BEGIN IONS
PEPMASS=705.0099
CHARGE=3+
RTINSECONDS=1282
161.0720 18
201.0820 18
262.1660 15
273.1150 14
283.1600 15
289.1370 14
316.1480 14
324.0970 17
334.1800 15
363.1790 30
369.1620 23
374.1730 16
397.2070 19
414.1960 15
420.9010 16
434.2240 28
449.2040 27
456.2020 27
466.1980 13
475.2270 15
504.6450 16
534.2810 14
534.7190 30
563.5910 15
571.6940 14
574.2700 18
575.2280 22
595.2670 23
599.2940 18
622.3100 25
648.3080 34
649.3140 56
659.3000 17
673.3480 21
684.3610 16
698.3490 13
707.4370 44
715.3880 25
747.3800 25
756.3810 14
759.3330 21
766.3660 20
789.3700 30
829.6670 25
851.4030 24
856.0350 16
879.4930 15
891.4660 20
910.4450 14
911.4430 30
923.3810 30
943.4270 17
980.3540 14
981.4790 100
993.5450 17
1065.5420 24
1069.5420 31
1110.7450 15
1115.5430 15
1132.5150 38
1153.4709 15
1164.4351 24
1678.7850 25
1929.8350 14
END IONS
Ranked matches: {"LDSVPASAEYVAYVDVAGMR": "90%"}
Mods: none
Calculated mass: 2112.0198 Da
Error: -5.6 ppm
Share of listed intensity explained: 23%
Bonds covered: 8 of 19
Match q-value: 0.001
Protein: Uncharacterized protein (VNG_1250H, Q9HQA6)
Position in protein: 44-63
Species: Halobacterium salinarum
Neutral mass: 2112.008 Da
Stretches of unproven order: L1-S3, V4-E9, Y10-V11, D15-V16, G18-R20
Assignments: y2-NH3 289.14; b3 316.15; y3 363.18; b4-H2O 397.21; y4 434.22; int AYVD 449.20; y11^2 622.31; y6 648.31; y7 747.38; y8 910.45; y9 981.48

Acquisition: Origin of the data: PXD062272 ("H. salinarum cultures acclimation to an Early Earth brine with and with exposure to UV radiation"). Sample: Halobacterium salinarum NRC-1. Sample details: strain: NRC-1; material: cell envelope extract; extract: cell envelope proteins, tryptic digest. The digesting enzyme was trypsin. The mass spectrometer used for acquisition was maXis.